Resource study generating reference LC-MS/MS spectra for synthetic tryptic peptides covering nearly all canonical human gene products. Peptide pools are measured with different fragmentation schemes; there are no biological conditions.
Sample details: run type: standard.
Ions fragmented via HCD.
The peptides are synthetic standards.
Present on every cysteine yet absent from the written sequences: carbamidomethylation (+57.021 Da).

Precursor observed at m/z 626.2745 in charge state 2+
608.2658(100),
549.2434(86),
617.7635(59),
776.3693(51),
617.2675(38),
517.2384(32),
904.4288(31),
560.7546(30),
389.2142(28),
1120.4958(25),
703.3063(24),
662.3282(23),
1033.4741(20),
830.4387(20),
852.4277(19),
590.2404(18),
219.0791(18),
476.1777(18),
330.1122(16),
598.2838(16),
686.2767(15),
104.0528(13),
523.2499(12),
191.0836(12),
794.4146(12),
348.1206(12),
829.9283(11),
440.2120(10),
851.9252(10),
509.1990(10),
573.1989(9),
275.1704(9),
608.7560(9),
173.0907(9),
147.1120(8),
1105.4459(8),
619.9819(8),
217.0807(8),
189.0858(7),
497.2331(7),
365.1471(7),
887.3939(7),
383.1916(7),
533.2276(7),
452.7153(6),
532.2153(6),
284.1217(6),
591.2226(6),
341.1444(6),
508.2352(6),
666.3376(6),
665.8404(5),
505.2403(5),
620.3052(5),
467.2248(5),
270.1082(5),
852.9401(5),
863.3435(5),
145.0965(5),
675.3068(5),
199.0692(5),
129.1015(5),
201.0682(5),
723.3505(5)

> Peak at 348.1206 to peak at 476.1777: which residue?
The separation is 128.0571, consistent with glutamine (Q) at residue mass 128.0586.

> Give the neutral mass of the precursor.
Evaluating 2 × (m/z − 1.00728) gives 1250.534 Da.

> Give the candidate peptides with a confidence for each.
MSEQNICNQK
Conf.: confident, 99%

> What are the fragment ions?
104.05: immonium M
129.10: y_1-18
147.11: y_1
189.09: internal SE-28
191.08: a_2
199.07: internal SE-18
201.07: b_2-18
217.08: internal SE
219.08: b_2
275.17: y_2
330.11: b_3-18
348.12: b_3
389.21: y_3
452.72: y_7^2
476.18: b_4
508.24: y_8-18^2
517.24: y_8^2
532.22: y_4-17
549.24: y_4
560.75: y_9^2
573.20: b_5-17
617.27: precursor-18^2
617.76: precursor-17^2
662.33: y_5
675.31: a_6
686.28: b_6-17
703.31: b_6
776.37: y_6
863.34: b_7
887.39: y_7-17
904.43: y_7
1033.47: y_8
1105.45: b_9
1120.50: y_9

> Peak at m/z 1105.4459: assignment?
Ion b_9 is the peak at m/z 1105.4459: the first 9 residues (MSEQNICNQ), charge 1+.

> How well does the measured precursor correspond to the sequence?
The error is -3.1 ppm, given a calculated m/z of 626.2765.

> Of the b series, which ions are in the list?
b2, b3, b4, b6, b7 and b9.

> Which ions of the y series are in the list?
y1, y2, y3, y4, y5, y6, y7, y8 and y9.